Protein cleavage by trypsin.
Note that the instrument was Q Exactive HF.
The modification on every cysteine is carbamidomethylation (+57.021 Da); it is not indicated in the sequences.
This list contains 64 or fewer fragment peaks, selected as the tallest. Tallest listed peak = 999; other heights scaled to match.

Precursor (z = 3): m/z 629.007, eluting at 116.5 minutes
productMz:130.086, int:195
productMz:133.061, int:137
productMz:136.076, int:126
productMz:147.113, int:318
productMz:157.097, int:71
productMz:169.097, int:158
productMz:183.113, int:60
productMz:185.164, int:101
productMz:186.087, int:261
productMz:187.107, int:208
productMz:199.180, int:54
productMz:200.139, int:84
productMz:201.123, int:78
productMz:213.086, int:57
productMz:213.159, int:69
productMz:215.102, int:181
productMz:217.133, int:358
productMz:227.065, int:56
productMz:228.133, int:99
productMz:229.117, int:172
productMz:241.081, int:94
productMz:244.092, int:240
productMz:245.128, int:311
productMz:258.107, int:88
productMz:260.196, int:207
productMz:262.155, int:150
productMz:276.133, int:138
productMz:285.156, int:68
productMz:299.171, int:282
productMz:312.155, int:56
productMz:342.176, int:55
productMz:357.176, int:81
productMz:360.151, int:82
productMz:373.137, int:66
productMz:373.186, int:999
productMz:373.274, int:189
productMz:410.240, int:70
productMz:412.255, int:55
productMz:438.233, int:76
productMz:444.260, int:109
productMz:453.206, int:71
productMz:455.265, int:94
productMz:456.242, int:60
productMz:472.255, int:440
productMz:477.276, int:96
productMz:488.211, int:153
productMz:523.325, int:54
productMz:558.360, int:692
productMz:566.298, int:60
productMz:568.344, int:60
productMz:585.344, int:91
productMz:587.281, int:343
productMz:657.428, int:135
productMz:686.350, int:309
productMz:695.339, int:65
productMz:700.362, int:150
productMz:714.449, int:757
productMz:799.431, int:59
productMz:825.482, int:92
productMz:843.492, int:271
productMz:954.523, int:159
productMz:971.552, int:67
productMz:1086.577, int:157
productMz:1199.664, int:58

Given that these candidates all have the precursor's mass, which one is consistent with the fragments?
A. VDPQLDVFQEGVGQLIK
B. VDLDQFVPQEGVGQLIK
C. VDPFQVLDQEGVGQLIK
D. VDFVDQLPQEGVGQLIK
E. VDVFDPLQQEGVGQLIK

C, VDPFQVLDQEGVGQLIK. Matching the b and y ions to the spectrum gives 10 for A, 9 for B, 14 for C, 9 for D and 9 for E.

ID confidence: confident
Fragment annotation: y_1 = 147.113 | y_2 = 260.196 | y_5 = 558.360 | y_6 = 657.428 | y_7 = 714.449 | y_8 = 843.492 | y_9 = 971.552 | y_10 = 1086.577 | y_11 = 1199.664 | b_2 = 215.102 | b_3 = 312.155 | b_5 = 587.281 | b_6 = 686.350 | b_7 = 799.431 | y_1-NH3 = 130.086 | y_8-H2O = 825.482 | y_9-NH3 = 954.523 | y_9-H2O^2+ = 477.276 | a_2 = 187.107 | int GV = 157.097 | int VL-CO = 185.164 | int GQ = 186.087 | int QV-CO = 200.139 | int LD-CO = 201.123 | int DP = 213.086 | int VL = 213.159 | int PF-CO = 217.133 | int QV = 228.133 | int LD = 229.117 | int DQ = 244.092 | int PF = 245.128 | int QE = 258.107 | int FQ = 276.133 | int VGQ = 285.156 | int GQL = 299.171 | int GVGQ = 342.176 | int LDQ = 357.176 | int DQE = 373.137 | int PFQ = 373.186 | int GQLI = 412.255 | int QVLD = 456.242 | int PFQV = 472.255 | int DPFQ = 488.211 | int PFQVLD = 700.362